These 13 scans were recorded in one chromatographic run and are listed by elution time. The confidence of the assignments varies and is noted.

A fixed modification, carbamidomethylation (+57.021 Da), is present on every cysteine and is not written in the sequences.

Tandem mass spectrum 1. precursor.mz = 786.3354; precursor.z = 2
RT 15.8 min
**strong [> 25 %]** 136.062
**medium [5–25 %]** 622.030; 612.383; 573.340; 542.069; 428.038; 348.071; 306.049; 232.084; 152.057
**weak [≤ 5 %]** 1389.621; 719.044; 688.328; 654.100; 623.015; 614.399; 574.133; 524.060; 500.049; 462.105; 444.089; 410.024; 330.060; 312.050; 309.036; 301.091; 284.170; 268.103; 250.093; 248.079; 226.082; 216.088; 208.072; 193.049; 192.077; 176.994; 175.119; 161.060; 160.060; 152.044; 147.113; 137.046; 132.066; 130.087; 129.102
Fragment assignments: none made
Assignment: unidentified

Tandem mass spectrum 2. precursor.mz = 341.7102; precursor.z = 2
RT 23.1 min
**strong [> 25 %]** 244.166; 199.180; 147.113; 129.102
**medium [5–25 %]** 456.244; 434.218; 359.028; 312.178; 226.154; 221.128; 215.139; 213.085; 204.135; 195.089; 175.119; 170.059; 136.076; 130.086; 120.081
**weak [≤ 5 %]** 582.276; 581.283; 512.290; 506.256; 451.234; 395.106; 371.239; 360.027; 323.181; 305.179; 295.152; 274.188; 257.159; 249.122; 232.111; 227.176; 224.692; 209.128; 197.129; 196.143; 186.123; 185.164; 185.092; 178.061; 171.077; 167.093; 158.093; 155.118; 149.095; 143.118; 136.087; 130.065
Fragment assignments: none made
Assignment: not identified

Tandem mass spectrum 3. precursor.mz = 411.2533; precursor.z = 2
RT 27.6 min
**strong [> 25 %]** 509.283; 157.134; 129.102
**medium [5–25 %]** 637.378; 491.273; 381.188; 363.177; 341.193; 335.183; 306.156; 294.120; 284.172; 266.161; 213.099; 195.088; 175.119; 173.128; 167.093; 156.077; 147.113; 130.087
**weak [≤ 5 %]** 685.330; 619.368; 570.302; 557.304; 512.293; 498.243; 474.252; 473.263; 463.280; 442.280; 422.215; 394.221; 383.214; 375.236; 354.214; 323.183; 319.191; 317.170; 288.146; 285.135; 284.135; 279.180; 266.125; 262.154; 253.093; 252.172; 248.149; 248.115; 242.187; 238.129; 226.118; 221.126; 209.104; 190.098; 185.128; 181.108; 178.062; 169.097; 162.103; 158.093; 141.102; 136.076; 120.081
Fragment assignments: none made
Assignment: no confident match

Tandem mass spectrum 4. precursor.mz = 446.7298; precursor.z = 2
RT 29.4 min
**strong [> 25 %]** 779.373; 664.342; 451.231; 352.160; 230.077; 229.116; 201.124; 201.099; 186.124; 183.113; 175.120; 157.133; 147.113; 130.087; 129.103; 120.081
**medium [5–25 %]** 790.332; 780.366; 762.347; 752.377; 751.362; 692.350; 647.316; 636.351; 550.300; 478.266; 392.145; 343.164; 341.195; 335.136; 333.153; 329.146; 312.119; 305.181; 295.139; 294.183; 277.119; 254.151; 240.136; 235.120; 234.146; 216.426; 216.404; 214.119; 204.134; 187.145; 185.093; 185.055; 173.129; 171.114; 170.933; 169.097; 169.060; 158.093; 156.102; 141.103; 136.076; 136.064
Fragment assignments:
y1 +R: 175.120
y3 +EF: 451.231
y5 +VN: 664.342
y6 +D: 779.373
b2 +LD: 229.116
y1-NH3: 158.093
y5-NH3: 647.316
y6-NH3: 762.347
a2: 201.124
int(DVN): 329.146
int(VNE): 343.164
imm(F): 120.081
Assignment: LDVNEFR [20%]; else LDNVEFR [10%]

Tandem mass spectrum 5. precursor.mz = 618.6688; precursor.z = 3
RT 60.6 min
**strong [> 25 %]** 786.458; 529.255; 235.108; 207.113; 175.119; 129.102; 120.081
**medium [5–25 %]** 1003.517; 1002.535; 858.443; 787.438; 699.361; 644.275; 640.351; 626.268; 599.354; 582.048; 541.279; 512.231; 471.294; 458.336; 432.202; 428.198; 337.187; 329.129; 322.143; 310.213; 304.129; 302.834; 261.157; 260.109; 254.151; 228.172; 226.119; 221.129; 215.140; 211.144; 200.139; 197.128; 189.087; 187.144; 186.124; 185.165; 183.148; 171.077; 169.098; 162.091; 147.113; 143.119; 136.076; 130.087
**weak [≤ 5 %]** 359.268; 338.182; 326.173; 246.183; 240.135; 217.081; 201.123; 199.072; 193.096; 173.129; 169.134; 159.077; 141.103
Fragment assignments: none made
Assignment: no confident match

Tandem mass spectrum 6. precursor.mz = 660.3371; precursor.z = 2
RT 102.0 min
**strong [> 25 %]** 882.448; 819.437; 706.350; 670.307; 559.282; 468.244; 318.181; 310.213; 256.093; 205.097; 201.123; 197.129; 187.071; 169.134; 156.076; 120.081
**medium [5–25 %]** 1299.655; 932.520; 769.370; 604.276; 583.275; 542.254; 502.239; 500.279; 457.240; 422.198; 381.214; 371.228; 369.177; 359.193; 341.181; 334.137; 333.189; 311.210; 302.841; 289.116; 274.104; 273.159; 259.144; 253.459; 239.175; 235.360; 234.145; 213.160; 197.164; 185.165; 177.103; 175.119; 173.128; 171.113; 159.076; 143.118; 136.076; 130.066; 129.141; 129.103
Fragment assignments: none made
Assignment: no reliable match

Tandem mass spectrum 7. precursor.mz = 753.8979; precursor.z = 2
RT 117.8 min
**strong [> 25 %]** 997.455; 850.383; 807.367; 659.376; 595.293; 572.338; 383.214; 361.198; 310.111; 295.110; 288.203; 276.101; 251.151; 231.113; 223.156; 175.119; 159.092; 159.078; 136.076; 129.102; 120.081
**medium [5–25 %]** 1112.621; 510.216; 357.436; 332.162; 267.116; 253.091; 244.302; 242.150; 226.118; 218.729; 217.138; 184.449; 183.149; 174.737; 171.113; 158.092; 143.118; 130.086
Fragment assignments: none made
Assignment: not identified

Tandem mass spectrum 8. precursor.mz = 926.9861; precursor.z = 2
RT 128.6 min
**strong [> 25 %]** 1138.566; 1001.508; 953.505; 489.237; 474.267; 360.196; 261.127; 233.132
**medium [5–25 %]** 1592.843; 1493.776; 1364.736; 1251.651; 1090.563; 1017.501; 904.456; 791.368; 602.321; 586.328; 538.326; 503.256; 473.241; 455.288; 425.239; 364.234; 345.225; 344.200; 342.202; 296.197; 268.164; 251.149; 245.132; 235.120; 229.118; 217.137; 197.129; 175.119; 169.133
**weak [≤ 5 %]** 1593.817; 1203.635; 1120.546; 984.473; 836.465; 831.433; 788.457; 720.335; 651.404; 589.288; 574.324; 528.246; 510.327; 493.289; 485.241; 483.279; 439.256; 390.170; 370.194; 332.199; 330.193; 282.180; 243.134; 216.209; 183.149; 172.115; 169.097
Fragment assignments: none made
Assignment: not identified

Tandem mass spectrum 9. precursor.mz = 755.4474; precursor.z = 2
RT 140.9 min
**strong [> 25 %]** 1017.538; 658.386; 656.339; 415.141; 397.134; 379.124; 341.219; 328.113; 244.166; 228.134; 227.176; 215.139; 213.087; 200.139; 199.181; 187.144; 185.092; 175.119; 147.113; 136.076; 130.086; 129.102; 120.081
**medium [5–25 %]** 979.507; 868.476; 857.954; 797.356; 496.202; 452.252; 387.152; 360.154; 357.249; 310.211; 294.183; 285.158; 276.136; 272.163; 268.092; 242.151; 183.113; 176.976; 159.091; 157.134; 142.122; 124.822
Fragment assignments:
y1 +K: 147.113
y2 +P: 244.166
y3 +I: 357.249
b2 +II: 227.176
b3 +N: 341.219
y1-H2O: 129.102
y1-NH3: 130.086
a2: 199.181
int(TAV): 272.163
int(NLG): 285.158
Assignment: IINLGEETAVLIPK [65%]

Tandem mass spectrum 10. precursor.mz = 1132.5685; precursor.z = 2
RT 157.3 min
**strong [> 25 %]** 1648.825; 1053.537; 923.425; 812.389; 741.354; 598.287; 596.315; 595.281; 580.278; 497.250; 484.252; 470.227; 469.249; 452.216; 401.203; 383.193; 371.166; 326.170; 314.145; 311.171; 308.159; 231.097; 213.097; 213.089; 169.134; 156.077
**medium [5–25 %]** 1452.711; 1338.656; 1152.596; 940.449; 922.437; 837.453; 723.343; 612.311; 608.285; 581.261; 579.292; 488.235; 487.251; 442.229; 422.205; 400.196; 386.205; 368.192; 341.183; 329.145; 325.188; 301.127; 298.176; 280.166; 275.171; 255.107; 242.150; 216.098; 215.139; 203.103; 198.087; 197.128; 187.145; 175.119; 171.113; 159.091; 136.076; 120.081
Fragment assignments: none made
Assignment: none found

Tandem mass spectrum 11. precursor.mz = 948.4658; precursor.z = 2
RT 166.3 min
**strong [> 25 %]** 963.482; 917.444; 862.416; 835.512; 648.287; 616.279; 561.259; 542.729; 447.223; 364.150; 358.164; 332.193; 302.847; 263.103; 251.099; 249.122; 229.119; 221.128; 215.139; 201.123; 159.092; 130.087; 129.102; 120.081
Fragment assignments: none made
Assignment: no confident match

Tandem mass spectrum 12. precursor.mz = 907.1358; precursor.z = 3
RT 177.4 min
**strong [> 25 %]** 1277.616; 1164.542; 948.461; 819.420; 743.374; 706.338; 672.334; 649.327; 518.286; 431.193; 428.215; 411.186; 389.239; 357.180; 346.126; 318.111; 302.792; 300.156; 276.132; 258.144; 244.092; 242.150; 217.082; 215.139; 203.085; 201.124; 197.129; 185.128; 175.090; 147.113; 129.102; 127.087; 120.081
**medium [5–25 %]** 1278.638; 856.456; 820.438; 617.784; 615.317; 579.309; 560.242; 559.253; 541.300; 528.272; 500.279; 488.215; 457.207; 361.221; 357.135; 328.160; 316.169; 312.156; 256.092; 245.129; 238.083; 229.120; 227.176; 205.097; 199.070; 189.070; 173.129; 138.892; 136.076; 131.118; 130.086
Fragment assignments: none made
Assignment: not identified
A peptide near this m/z would explain some peaks: AMLQDIAILTNGTVISEEIGMELEK, charge 3, m/z 906.80; its peaks: y1 147.113, b2 203.085, b3 316.169, y3 389.239, y4 518.286, b5 559.253, y5 649.327, b6 672.334, b7 743.374, b8 856.456, y10 1164.542

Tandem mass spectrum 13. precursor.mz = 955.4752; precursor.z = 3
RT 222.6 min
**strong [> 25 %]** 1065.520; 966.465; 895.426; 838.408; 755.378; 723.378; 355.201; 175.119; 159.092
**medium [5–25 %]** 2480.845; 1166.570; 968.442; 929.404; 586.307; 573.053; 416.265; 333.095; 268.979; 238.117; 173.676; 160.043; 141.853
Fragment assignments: none made
Assignment: no confident match

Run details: Species in the dataset: Candida albicans and Proteus mirabilis HI4320. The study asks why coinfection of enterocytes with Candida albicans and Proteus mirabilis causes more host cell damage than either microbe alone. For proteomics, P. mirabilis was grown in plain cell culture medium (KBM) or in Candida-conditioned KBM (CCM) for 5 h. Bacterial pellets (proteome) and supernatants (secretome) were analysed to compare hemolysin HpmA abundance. Sample conditions: strain: HI4320; medium: KBM cell culture medium; treatment: none (unconditioned medium); time: 5 h. Protease: trypsin. Mass spectrometer used: Q Exactive HF.